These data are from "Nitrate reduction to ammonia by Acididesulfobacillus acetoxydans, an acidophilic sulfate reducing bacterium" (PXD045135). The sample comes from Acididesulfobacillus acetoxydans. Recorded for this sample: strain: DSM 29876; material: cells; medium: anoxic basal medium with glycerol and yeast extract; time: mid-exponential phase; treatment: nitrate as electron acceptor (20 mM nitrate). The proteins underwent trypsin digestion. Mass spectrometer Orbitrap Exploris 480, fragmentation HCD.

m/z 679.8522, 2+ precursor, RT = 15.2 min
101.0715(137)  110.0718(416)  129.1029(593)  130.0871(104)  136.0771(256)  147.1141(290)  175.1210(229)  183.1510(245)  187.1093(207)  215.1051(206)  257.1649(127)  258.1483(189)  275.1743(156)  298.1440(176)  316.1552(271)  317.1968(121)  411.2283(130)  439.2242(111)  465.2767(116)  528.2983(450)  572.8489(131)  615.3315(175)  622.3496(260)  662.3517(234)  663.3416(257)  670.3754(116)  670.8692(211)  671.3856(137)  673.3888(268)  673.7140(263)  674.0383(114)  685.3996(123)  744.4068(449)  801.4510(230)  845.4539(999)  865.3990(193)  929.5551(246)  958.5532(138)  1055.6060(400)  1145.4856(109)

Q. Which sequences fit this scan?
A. ESSPITGEQIAAR 99%

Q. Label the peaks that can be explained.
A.
- y1, 175.1210
- y3, 317.1968
- y7, 744.4068
- y8, 845.4539
- y9, 958.5532
- y10, 1055.6060
- y10++, 528.2983
- y12++, 615.3315
- Q immonium, 101.0715

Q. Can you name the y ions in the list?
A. y1, y3, y7, y8, y9, y10 and y12.

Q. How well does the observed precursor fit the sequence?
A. The calculated m/z equals 679.8492; accordingly, the error equals +4.5 ppm.

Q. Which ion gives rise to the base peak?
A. The ion y8 gives the peak at m/z 845.4539; it corresponds to the last 8 residues (TGEQIAAR), charge 1+.

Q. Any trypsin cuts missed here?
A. No site was missed.